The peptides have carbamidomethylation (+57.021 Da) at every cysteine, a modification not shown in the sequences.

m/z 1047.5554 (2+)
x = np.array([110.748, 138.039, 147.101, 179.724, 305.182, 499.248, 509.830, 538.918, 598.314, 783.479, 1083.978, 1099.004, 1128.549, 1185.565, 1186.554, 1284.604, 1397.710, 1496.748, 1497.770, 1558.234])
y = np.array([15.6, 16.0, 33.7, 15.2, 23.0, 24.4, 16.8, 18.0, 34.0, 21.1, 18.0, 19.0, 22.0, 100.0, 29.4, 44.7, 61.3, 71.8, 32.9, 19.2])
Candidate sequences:
#1 EGLAQVVLVGNQEAIMHSAK - 90%
Chemical formula: C90H152N26O29S; Intensity explained: 42%; Cleavages seen: 6 of 19
Labelled peaks:
- y11, 1185.565
- y13, 1397.710
- b6, 598.314
- b5, 499.248
- y3, 305.182
- y10, 1128.549

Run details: The digestion used trypsin. Instrument: Q Exactive HF (fragmentation by HCD).